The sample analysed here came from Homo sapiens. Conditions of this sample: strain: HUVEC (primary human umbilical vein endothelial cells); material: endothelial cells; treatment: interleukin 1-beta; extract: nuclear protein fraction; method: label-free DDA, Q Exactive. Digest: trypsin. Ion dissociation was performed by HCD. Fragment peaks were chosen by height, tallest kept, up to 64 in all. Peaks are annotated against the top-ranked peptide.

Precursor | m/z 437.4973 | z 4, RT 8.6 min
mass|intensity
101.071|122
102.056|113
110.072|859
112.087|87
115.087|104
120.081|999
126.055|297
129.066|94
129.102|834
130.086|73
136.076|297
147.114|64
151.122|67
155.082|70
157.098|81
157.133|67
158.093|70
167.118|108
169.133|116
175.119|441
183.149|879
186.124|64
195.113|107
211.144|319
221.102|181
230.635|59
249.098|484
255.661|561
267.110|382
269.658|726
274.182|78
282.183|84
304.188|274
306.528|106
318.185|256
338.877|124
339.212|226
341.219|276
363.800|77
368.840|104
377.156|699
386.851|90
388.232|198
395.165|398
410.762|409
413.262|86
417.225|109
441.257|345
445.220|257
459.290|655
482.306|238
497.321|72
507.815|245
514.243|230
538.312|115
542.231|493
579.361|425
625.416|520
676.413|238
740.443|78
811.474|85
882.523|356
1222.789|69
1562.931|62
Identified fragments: y1+ (147.114), y3+ (341.219), y4+ (497.321), y5+ (625.416), y6+ (740.443), y7+ (811.474), y8+ (882.523), b2+ (267.110), b3+ (395.165), b4+ (542.231), y1-H2O+ (129.102), y1-NH3+ (130.086), y10-NH3++ (538.312), b2-H2O+ (249.098), b3-H2O+ (377.156), a4+ (514.243), int(PIA) (282.183), immonium Q (101.071), immonium E (102.056), immonium H (110.072), immonium R-NH3 (112.087), immonium F (120.081)
Proposed peptide: HEQFIPIAADKRPPK
Confidence: high
Modifications: none
Chemical formula: C80H127N23O21
Calculated monoisotopic mass: 1745.9577 Da
Intensity explained: 44%
Protein: Protein PRRC2C (PRRC2C, Q9Y520)
Organism: Homo sapiens
Neutral mass: 1745.960 Da